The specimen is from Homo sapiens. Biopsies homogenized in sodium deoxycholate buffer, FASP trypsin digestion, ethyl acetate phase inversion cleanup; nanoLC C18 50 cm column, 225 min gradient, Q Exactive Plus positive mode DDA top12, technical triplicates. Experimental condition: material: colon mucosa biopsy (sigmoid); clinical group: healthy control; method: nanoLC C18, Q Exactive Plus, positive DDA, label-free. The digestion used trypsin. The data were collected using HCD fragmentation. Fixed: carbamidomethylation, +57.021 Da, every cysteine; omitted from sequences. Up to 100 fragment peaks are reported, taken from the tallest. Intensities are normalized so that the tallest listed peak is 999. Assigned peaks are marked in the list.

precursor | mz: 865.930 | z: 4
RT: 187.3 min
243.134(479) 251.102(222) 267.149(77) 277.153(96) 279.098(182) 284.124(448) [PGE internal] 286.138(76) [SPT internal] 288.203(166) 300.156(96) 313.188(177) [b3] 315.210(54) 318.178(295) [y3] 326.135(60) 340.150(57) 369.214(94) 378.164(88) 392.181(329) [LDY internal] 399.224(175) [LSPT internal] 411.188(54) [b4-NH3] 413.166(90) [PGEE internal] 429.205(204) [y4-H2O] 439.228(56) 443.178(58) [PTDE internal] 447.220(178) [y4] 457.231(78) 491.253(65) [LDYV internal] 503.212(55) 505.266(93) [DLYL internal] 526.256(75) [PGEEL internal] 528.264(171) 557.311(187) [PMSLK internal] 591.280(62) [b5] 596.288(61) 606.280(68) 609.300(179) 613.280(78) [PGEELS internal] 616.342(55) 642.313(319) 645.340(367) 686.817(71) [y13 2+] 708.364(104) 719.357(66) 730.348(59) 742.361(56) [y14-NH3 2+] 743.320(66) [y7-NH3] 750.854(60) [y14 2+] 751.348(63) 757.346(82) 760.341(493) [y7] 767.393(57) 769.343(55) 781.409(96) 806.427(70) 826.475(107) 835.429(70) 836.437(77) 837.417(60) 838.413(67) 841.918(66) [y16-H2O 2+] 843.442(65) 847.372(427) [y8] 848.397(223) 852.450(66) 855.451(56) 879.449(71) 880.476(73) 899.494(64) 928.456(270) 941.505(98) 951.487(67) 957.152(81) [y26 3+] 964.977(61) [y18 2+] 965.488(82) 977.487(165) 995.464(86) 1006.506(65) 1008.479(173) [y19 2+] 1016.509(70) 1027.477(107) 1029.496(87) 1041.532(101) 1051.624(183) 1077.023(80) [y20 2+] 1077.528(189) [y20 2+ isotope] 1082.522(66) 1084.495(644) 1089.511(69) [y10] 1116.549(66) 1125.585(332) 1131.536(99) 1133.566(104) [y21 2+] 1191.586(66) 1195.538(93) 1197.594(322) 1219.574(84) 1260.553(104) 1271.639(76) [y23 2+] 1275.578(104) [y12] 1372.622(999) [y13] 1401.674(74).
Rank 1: AQLDYVDLYLIHSPMSLKPGEELSPTDENGK at M+1
Estimated probability: 90%
Modifications: none
Elemental formula: C153H239N37O52S
Matched intensity: 42%
From protein: Aldo-keto reductase family 1 member C3 (AKR1C3, P42330)
Location: 106-136
Protein's organism: Homo sapiens